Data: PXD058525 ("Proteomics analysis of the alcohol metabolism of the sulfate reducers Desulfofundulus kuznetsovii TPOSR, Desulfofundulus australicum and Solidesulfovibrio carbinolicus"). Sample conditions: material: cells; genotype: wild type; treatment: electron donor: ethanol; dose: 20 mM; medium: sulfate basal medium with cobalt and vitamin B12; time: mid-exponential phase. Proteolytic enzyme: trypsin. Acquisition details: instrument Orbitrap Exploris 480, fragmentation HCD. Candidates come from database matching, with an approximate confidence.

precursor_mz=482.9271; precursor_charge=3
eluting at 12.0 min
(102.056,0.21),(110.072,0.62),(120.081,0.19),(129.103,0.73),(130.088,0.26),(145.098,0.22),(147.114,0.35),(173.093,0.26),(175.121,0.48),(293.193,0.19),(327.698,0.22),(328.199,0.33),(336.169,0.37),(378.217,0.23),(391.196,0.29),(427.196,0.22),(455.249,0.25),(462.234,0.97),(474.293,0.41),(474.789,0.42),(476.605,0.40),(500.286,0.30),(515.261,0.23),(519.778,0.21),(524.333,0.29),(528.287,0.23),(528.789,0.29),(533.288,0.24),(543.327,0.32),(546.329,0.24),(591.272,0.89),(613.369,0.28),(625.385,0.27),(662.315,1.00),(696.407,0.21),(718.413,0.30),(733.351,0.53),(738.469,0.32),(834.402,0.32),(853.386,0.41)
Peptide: TKGVGGITAAEATDR
ID confidence: 0.99
Mods: none
Theoretical neutral mass: 1445.7474 Da
Backbone bonds with an ion: 8 of 14
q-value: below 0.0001
Protein: Multifunctional fusion protein (nuoD, A0A4P6I389)
Order taken from the database: T1-G6, T13-D14
Assignments:
m/z 102.056: Imm-E
m/z 175.121: y1
m/z 391.196: y3
m/z 462.234: y4
m/z 500.286: b6
m/z 528.789: b12++
m/z 591.272: y5
m/z 613.369: b7
m/z 662.315: y6
m/z 696.407: b8-H2O
m/z 733.351: y7
m/z 834.402: y8